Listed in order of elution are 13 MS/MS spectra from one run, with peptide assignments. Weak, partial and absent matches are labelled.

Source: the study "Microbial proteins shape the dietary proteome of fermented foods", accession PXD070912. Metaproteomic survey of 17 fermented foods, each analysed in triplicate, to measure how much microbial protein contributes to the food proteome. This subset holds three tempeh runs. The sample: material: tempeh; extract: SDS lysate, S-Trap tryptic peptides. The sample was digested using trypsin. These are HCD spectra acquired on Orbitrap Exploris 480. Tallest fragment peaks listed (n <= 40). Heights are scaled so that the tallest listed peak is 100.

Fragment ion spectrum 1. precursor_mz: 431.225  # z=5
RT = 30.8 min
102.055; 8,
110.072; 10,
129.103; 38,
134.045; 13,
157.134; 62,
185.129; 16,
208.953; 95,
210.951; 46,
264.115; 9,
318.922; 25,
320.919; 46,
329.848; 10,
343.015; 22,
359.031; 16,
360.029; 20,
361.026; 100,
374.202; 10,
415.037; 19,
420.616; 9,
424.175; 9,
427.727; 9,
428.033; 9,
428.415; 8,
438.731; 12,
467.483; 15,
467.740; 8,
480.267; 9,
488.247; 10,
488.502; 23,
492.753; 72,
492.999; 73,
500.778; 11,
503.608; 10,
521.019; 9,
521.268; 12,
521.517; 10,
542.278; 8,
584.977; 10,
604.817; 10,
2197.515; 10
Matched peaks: 134.045 -> y1 +D, 500.778 -> y9 2+, 604.817 -> y11 2+ +AH, 503.608 -> y15 3+, 185.129 -> b2 +AL, 427.727 -> y8-H2O 2+, 157.134 -> a2, 102.055 -> immonium E, 110.072 -> immonium H
Proposed sequence: ALTDKDASAAAHKKPEGAQKD
Conf.: fairly high, 90%
Other candidates: none
Intensity explained: 16%
Bond coverage: 5 of 20
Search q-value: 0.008
Neutral mass: 2151.089 Da
Order not shown by the fragments: A1-L2, T3-D6, A7-A10, A11-H12, K13-K20

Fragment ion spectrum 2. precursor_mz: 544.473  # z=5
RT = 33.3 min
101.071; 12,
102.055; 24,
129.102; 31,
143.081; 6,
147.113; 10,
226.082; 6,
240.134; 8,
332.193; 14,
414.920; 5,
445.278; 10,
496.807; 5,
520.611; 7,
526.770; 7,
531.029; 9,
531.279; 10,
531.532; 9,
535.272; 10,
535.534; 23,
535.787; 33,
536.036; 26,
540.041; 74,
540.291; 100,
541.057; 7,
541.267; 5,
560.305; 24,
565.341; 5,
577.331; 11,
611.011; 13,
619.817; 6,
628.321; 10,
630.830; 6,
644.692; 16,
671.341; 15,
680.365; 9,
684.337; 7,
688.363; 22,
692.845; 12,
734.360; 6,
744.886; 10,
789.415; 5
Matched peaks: 147.113 -> y1 +K, 129.102 -> b2 2+ +KK, 560.305 -> b5 +ESS, 541.057 -> parent-NH3 5+, 102.055 -> immonium E
Proposed sequence: KKESSSDDSSESEEEKPAPKPVLSK
Conf.: low, 60%
Other candidates: none
Neutral mass: 2717.329 Da

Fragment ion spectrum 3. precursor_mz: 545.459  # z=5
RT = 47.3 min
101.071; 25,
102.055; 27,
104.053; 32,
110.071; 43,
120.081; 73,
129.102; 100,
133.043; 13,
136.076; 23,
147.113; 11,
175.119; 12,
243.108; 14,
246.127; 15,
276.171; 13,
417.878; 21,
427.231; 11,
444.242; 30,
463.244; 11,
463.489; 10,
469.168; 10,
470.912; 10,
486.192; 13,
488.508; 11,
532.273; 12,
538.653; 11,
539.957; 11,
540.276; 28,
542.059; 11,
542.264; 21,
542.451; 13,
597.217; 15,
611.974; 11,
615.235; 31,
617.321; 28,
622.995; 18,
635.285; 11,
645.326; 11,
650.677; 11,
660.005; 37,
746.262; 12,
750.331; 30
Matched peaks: 243.108 -> y2 +HS, 486.192 -> y4 +QD, 615.235 -> y5 +E, 750.331 -> y13 2+, 276.171 -> b2 +FK, 617.321 -> b16 3+, 660.005 -> b17 3+ +Q, 469.168 -> y4-NH3, 597.217 -> y5-H2O, 540.276 -> b9-NH3 2+, 542.059 -> parent-NH3 5+, 101.071 -> immonium Q, 102.055 -> immonium E, 104.053 -> immonium M, 110.071 -> immonium H, 120.081 -> immonium F, 542.264 -> parent-NH3 5+ 13C
Proposed sequence: FKVEVHKNNQGGFHLNQMEQDHS
Conf.: fairly high, 90%
Other candidates: none
Intensity explained: 53%
Bond coverage: 7 of 22
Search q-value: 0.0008
Neutral mass: 2722.259 Da
Order not shown by the fragments: F1-K2, V3-Q10, G11-N16, Q20-D21, H22-S23

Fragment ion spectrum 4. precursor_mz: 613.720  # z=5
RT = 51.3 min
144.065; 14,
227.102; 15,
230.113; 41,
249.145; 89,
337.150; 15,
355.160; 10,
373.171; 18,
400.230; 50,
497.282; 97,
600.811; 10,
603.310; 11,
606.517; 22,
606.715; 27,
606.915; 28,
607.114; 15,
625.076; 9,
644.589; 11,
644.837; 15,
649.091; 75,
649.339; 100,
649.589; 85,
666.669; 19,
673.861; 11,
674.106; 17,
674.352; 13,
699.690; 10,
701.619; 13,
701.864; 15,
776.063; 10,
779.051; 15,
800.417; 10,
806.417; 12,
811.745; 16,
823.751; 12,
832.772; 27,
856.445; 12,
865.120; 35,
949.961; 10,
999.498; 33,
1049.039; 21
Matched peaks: 400.230 -> y4, 497.282 -> y5 +P, 249.145 -> y5 2+, 856.445 -> y16 2+, 800.417 -> y22 3+, 832.772 -> y23 3+ +P, 865.120 -> y24 3+ +P, 144.065 -> b1 +(+42.01)-T, 373.171 -> b3 +TQ, 823.751 -> b22 3+, 227.102 -> b2-H2O, 355.160 -> b3-H2O
Proposed sequence: (+42.01)-TTQVPPHSVQVHTTTHRYEAGVVPPGAR
Conf.: fairly high, 90%
Other candidates: none
Intensity explained: 36%
Bond coverage: 9 of 27
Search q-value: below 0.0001
Neutral mass: 3063.564 Da
Order not shown by the fragments: T2-Q3, H7-H12, T13-V22, P25-R28

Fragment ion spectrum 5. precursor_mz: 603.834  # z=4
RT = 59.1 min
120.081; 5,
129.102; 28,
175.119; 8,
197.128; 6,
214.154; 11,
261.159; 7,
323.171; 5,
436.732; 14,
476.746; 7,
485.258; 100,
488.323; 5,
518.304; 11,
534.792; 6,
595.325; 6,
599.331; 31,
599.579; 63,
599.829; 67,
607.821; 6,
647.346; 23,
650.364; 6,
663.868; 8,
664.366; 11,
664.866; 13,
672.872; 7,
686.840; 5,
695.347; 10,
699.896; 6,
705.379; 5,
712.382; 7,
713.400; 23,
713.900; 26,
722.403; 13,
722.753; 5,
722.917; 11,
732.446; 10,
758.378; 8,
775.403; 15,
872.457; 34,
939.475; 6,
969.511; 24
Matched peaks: 175.119 -> y1 +R, 518.304 -> y4 +SQK, 647.346 -> y5 +E, 775.403 -> y6 +Q, 872.457 -> y7 +P, 436.732 -> y7 2+, 969.511 -> y8 +P, 485.258 -> y8 2+, 534.792 -> y9 2+ +V, 664.866 -> y11 2+ +FL, 672.872 -> b11 2+, 722.403 -> b12 2+ +V, 758.378 -> y6-NH3, 476.746 -> y8-NH3 2+, 695.347 -> b6-NH3, 939.475 -> b8-NH3, 607.821 -> b10-NH3 2+, 663.868 -> b11-H2O 2+, 664.366 -> b11-NH3 2+, 713.400 -> b12-H2O 2+, 713.900 -> b12-NH3 2+, 214.154 -> a2, 599.331 -> parent-H2O 4+, 599.579 -> parent-NH3 4+, 197.128 -> int VP, 261.159 -> int FL, 323.171 -> int PPQ, 488.323 -> int KFLV, 732.446 -> int PFKFLV, 120.081 -> immonium F, 599.829 -> parent-NH3 4+ 13C
Proposed sequence: QIKNNNPFKFLVPPQESQKR
Conf.: fairly high, 90%
Other candidates: none
Intensity explained: 88%
Bond coverage: 8 of 19
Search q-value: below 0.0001
Neutral mass: 2411.307 Da
Order not shown by the fragments: Q1-K9, F10-L11, S17-K19

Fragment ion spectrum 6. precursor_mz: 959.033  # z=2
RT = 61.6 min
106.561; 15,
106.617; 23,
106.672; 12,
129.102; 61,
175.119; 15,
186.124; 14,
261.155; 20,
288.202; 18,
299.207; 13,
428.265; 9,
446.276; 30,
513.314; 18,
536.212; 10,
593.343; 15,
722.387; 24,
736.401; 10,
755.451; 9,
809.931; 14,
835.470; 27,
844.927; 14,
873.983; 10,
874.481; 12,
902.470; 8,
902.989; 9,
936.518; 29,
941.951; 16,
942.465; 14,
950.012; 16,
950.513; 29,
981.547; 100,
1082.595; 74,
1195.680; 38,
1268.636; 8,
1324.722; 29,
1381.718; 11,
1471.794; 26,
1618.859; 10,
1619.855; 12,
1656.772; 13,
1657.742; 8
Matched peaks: 175.119 -> y1 +R, 288.202 -> y2 +L, 513.314 -> y4 +PQ, 755.451 -> y6 +KN, 981.547 -> y8 +PE, 1082.595 -> y9 +T, 1195.680 -> y10 +I, 1324.722 -> y11 +E, 1471.794 -> y12 +F, 736.401 -> y12 2+, 1618.859 -> y13 +F, 809.931 -> y13 2+, 873.983 -> y14 2+ +K, 299.207 -> b3 +LGK, 446.276 -> b4 +F, 593.343 -> b5 +F, 722.387 -> b6 +E, 835.470 -> b7 +I, 936.518 -> b8 +T, 428.265 -> b4-H2O, 950.513 -> parent-NH3 2+, 186.124 -> int GK, 874.481 -> y14 2+ 13C, 1619.855 -> y13 13C
Proposed sequence: LGKFFEITPEKNPQLR
Conf.: high, 99%
Other candidates: none
Intensity explained: 69%
Bond coverage: 11 of 15
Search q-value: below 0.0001
Neutral mass: 1916.051 Da
Order not shown by the fragments: L1-G2, P9-E10, K11-N12, P13-Q14

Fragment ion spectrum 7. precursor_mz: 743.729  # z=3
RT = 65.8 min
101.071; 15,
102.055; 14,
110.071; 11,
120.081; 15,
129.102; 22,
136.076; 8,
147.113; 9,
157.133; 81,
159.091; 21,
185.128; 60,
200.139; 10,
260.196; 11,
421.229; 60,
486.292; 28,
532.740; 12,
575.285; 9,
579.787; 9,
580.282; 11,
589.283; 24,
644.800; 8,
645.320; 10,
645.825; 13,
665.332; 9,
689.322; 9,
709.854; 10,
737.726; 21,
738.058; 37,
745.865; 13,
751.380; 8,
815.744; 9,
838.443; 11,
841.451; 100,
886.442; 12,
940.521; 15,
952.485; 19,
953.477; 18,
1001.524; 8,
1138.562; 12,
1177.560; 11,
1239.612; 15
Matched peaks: 841.451 -> y7, 421.229 -> y7 2+, 940.521 -> y8 +V, 1001.524 -> y17 2+, 579.787 -> b10-H2O 2+, 580.282 -> b10-NH3 2+, 101.071 -> a1, 200.139 -> a2, 737.726 -> parent-H2O 3+, 738.058 -> parent-NH3 3+, 102.055 -> immonium E, 120.081 -> immonium F
Proposed sequence: QVKNNNPFSFLVPPKESQR
Conf.: low, 60%
Other candidates: none
Neutral mass: 2228.165 Da

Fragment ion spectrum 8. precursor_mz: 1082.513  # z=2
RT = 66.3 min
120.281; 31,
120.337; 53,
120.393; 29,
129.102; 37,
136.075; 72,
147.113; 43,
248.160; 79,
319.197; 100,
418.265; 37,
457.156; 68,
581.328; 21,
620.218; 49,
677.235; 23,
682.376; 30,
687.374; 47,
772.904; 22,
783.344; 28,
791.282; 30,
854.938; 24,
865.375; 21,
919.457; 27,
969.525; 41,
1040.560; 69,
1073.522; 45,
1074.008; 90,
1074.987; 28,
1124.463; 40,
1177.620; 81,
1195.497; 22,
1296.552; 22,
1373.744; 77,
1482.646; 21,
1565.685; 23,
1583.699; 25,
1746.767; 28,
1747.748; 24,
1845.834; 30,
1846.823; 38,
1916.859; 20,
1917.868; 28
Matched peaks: 147.113 -> y1 +K, 248.160 -> y2 +T, 319.197 -> y3 +A, 418.265 -> y4 +V, 581.328 -> y5 +Y, 682.376 -> y6 +T, 969.525 -> y9 +TSV, 1040.560 -> y10 +A, 1177.620 -> y11 +H, 1373.744 -> y13 +PV, 687.374 -> y13 2+, 772.904 -> y15 2+ +GN, 457.156 -> b4, 620.218 -> b5 +Y, 677.235 -> b6 +G, 791.282 -> b7 +N, 1124.463 -> b10 +PVH, 1195.497 -> b11 +A, 1296.552 -> b12 +T, 1482.646 -> b14 +SV, 1583.699 -> b15 +T, 1746.767 -> b16 +Y, 1845.834 -> b17 +V, 1916.859 -> b18 +A, 129.102 -> y1-H2O, 1565.685 -> b15-H2O, 783.344 -> b15-H2O 2+, 865.375 -> b16-NH3 2+, 136.075 -> immonium Y, 1846.823 -> b17 13C, 1917.868 -> b18 13C
Proposed sequence: (-17.03)-QTDEYGNPVHATSVTYVATK
Conf.: high, 99%
Other candidates: none
Intensity explained: 78%
Bond coverage: 14 of 19
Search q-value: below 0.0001
Neutral mass: 2163.011 Da
Order not shown by the fragments: Q1-E4, P8-V9, S13-V14

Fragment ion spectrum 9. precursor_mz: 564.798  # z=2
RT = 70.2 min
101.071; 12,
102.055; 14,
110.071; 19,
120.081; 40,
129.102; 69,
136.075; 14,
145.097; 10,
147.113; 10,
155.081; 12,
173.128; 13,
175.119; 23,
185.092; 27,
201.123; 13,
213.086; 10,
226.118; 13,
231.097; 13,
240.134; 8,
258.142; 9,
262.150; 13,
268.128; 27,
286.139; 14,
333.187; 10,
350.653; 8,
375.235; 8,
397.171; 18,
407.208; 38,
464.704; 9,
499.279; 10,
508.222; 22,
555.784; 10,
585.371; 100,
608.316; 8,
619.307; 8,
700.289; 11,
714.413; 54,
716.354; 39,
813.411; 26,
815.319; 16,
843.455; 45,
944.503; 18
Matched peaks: 175.119 -> y1 +R, 262.150 -> y2 +S, 375.235 -> y3 +L, 585.371 -> y5 +PI, 714.413 -> y6 +E, 843.455 -> y7 +E, 944.503 -> y8 +T, 185.092 -> b2 +(+42.01)-AA, 286.139 -> b3 +T, 268.128 -> b3-H2O, 397.171 -> b4-H2O, 258.142 -> a3, 173.128 -> int LS-CO, 201.123 -> int LS, 213.086 -> int TE-H2O, 231.097 -> int TE, 102.055 -> immonium E
Proposed sequence: (+42.01)-AATEEPILSR
Conf.: high, 99%
Other candidates: none
Intensity explained: 50%
Bond coverage: 7 of 9
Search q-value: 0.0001
Neutral mass: 1127.581 Da
Order not shown by the fragments: A1-A2, P6-I7

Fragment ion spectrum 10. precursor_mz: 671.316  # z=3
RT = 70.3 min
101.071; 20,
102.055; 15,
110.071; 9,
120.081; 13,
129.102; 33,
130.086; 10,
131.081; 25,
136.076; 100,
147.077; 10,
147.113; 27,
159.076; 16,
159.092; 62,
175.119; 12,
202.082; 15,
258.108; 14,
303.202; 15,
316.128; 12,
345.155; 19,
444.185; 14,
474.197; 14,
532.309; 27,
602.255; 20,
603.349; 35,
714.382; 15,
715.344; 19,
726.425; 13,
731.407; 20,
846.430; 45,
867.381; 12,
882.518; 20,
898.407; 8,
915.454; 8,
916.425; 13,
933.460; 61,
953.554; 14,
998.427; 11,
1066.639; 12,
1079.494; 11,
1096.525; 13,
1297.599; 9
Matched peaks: 147.113 -> y1 +K, 303.202 -> y3 +GV, 532.309 -> y5 +TQ, 603.349 -> y6 +A, 731.407 -> y7 +Q, 846.430 -> y8 +D, 933.460 -> y9 +S, 1096.525 -> y10 +Y, 1297.599 -> y12 +SN, 159.076 -> b2 +SA, 345.155 -> b3 +W, 474.197 -> b4 +E, 602.255 -> b5 +Q, 715.344 -> b6 +I, 129.102 -> y1-H2O, 130.086 -> y1-NH3, 714.382 -> y7-NH3, 915.454 -> y9-H2O, 898.407 -> b8-H2O, 131.081 -> a2, 202.082 -> int SN, 258.108 -> int EQ, 316.128 -> int WE, 444.185 -> int WEQ, 101.071 -> immonium Q, 102.055 -> immonium E, 136.076 -> immonium Y, 159.092 -> immonium W
Proposed sequence: SAWEQISNYSDQATQGVK
Conf.: high, 99%
Other candidates: none
Intensity explained: 82%
Bond coverage: 13 of 17
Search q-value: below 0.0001
Neutral mass: 2010.926 Da
Order not shown by the fragments: S1-A2, S7-N8, T14-Q15, G16-V17

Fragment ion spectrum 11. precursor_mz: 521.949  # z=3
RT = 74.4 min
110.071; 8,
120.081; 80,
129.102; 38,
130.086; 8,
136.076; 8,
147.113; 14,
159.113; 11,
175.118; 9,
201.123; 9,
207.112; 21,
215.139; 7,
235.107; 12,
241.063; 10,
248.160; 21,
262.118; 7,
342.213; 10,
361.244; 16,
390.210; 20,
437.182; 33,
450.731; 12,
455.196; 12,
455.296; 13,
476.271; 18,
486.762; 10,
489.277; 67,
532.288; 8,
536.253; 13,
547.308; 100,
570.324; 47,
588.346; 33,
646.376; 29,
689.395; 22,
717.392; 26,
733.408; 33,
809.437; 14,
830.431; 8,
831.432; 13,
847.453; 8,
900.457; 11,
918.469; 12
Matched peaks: 147.113 -> y1 +K, 248.160 -> y2 +T, 361.244 -> y3 +L, 476.271 -> y4 +D, 547.308 -> y5 +A, 646.376 -> y6 +V, 733.408 -> y7 +S, 847.453 -> y8 +N, 342.213 -> b3 +KNV, 455.296 -> b4 +L, 570.324 -> b5 +D, 717.392 -> b6 +F, 831.432 -> b7 +N, 918.469 -> b8 +S, 129.102 -> y1-H2O, 130.086 -> y1-NH3, 830.431 -> y8-NH3, 900.457 -> b8-H2O, 450.731 -> b8-H2O 2+, 689.395 -> a6, 215.139 -> int LT, 262.118 -> int FN, 120.081 -> immonium F
Proposed sequence: KNVLDFNSVADLTK
Conf.: high, 99%
Other candidates: none
Intensity explained: 65%
Bond coverage: 11 of 13
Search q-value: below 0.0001
Neutral mass: 1562.825 Da
Order not shown by the fragments: K1-V3

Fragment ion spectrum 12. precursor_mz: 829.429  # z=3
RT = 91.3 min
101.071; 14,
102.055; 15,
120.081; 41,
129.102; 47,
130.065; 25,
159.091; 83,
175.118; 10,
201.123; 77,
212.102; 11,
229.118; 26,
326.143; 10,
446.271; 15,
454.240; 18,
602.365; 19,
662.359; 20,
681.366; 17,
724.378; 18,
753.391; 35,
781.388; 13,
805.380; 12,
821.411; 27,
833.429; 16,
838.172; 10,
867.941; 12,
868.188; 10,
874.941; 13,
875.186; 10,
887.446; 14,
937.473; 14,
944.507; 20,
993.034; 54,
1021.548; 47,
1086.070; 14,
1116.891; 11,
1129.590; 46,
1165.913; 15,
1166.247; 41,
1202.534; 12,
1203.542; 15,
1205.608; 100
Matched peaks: 937.473 -> y8, 944.507 -> y17 2+, 993.034 -> y18 2+ +P, 1021.548 -> y19 2+ +G, 1086.070 -> y20 2+ +E, 724.378 -> y20 3+, 1129.590 -> y21 2+ +S, 753.391 -> y21 3+, 229.118 -> b2 +DI, 129.102 -> y1-H2O, 201.123 -> a2, 102.055 -> immonium E, 120.081 -> immonium F, 159.091 -> immonium W
Proposed sequence: DISEGPPAIKLSGFHGTELGWFK
Conf.: fairly high, 90%
Other candidates: none
Intensity explained: 52%
Bond coverage: 6 of 22
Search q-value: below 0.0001
Neutral mass: 2485.265 Da
Order not shown by the fragments: D1-I2, P7-H15, G16-K23

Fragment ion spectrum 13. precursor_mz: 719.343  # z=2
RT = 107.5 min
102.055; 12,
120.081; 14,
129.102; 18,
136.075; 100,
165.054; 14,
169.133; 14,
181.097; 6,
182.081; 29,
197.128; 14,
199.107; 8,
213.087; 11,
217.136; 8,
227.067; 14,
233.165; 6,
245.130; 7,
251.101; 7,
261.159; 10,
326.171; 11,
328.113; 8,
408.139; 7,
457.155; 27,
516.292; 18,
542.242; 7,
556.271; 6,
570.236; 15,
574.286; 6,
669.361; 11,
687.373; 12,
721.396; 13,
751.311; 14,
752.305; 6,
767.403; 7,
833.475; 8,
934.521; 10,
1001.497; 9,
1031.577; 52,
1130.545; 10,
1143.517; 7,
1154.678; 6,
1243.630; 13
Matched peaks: 182.081 -> y1 +Y, 751.311 -> y6, 261.159 -> b2 +FL, 574.286 -> b5 +TPD, 687.373 -> b6 +I, 1143.517 -> b10, 556.271 -> b5-H2O, 669.361 -> b6-H2O, 233.165 -> a2, 326.171 -> int PDI, 328.113 -> int PDD, 457.155 -> int PDDE, 570.236 -> int PDDEI, 102.055 -> immonium E, 120.081 -> immonium F, 136.075 -> immonium Y
Proposed sequence: FLTPDIPDDEIY
Conf.: fairly high, 90%
Other candidates: none
Intensity explained: 50%
Bond coverage: 5 of 11
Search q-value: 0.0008
Neutral mass: 1436.671 Da
Order not shown by the fragments: F1-L2, T3-D5, P7-E10